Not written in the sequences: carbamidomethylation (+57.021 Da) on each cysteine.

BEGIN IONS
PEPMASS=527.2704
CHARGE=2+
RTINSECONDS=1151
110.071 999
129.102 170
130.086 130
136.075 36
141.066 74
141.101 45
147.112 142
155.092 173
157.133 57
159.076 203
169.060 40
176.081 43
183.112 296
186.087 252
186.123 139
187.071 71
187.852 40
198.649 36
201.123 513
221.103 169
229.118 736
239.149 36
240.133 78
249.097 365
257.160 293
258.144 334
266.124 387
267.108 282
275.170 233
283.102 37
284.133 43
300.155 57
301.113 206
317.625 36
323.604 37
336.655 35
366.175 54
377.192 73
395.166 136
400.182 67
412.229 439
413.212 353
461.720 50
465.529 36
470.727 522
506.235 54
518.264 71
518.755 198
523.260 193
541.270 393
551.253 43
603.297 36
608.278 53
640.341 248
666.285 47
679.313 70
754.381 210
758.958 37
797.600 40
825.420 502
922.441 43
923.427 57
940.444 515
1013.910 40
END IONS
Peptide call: IDANVEHQK
Confidence: 0.99
Other contenders: none
Modified residues: none; Elemental formula: C44H72N14O16; Error: +1.1 ppm; Intensity explained: 83%; Backbone bonds with an ion: 8 of 8; Protein: Major antigen (Bma-lfi-1.2, A0A4E9EQ38); Residues: 210-218; Neutral mass: 1052.526 Da
Annotated peaks: {"imm H": 110.071, "y1-H2O+": 129.102, "y1-NH3+": 130.086, "y1+": 147.112, "int. DA-CO": 159.076, "int. AN": 186.087, "int. DA": 187.071, "a2+": 201.123, "b2+": 229.118, "int. EH-H2O": 249.097, "y2-H2O+": 257.160, "y2-NH3+": 258.144, "int. HQ": 266.124, "int. EH": 267.108, "y2+": 275.170, "b3+": 300.155, "int. DAN": 301.113, "int. VEH": 366.175, "int. EHQ": 395.166, "int. DANV": 400.182, "y3+": 412.229, "y7++": 413.212, "y8-H2O++": 461.720, "y8++": 470.727, "parent-H2O++": 518.264, "parent-NH3++": 518.755, "y4-H2O+": 523.260, "y4+": 541.270, "y5+": 640.341, "y6+": 754.381, "y7+": 825.420, "y8-H2O+": 922.441, "y8-NH3+": 923.427, "y8+": 940.444}

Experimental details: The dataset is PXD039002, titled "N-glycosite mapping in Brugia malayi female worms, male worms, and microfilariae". Organism: Brugia malayi. The sample: material: whole worms; time: adult female; treatment: PNGase F deglycosylation in 18O water; extract: total tryptic peptides (no enrichment). Proteolysis was carried out with trypsin. Instrument = Q Exactive; fragmentation = HCD.